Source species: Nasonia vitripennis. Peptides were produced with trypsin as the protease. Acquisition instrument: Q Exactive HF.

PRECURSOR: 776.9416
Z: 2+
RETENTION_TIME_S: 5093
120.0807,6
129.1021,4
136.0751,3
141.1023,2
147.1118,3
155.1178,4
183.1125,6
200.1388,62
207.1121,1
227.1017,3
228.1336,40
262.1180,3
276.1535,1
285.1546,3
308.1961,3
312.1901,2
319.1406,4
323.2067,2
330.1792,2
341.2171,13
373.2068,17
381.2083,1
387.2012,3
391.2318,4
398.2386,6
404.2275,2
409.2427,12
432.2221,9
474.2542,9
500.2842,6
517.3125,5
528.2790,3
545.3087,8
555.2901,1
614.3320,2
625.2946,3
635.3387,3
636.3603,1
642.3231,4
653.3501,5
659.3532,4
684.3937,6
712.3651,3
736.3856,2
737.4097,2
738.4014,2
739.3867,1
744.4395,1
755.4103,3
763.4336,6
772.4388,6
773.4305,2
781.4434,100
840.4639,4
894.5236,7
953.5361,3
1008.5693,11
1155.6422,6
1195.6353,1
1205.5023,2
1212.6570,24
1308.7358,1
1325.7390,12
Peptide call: NILGFNIPPLTPEK [confident, 99%]
Mass error: +1.7 ppm
Explained intensity: 87%
Backbone bonds with an ion: 11 of 13
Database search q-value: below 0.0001
Protein: Uncharacterized protein (100118565, A0A7M6UW47)
Protein's organism: Nasonia vitripennis
Measured neutral mass: 1551.869 Da
Annotated peaks:
781.4434: y7
200.1388: a2
228.1336: b2
1212.6570: y11
373.2068: y3
341.2171: b3
1325.7390: y12
409.2427: int(PPLT)
1008.5693: y9
432.2221: int(LGFN)
474.2542: y4
545.3087: b5
894.5236: y8
684.3937: y6
120.0807: Imm-F
772.4388: b7
1155.6422: y10
763.4336: y7-H2O
398.2386: b4
517.3125: a5
642.3231: b6-NH3
391.2318: y7^2+
129.1021: y1-H2O
659.3532: b6
319.1406: int(GFN)
262.1180: int(FN)
528.2790: b5-NH3
755.4103: b7-NH3
308.1961: int(IPP)
635.3387: int(PPLTPE)
147.1118: y1
227.1017: int(PE)
323.2067: b3-H2O
312.1901: int(PLT)
276.1535: y2
1195.6353: y11-NH3
1308.7358: y12-NH3
744.4395: a7
381.2083: b4-NH3